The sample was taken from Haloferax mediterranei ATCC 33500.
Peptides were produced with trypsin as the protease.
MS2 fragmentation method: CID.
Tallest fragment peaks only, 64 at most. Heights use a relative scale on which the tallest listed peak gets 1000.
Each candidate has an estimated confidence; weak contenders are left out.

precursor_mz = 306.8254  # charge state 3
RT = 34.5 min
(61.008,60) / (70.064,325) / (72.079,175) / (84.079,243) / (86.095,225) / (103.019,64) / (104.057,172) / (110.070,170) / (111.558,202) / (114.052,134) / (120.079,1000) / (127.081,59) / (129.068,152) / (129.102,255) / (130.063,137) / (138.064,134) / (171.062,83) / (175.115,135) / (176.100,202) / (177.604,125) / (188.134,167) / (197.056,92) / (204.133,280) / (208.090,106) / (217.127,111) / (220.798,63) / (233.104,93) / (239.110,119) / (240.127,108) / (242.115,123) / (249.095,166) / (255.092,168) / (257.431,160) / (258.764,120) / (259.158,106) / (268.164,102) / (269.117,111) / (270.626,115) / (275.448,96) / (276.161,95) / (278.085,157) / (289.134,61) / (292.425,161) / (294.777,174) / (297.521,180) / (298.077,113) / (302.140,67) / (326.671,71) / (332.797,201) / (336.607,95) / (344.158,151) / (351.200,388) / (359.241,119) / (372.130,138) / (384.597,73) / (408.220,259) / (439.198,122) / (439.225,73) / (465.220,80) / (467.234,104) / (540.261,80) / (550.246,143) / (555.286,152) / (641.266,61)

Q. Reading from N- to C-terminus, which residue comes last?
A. Lysine, i.e. K.

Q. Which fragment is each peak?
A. y2 +GK at 204.13; y3 +F at 351.20; y3^2 at 176.10; y4 +G at 408.22; y5 +F at 555.29; y6^2 +P at 326.67; y1-H2O at 129.10; b2-H2O at 249.10; a2 at 239.11; Imm-P at 70.06; Imm-K-NH3 at 84.08; Imm-H at 110.07; Imm-F at 120.08

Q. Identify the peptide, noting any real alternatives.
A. EHPFGFGK, probability 0.90

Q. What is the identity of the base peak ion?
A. m/z 120.079 is assigned as Imm-F, that is, the immonium ion of phenylalanine.

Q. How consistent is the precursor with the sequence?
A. Theoretical m/z 306.8205; mass error +16.1 ppm.

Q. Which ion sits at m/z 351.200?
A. m/z 351.200: y3, the last 3 residues (FGK), charge 1+.

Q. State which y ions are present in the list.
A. y2, y3, y4, y5 and y6.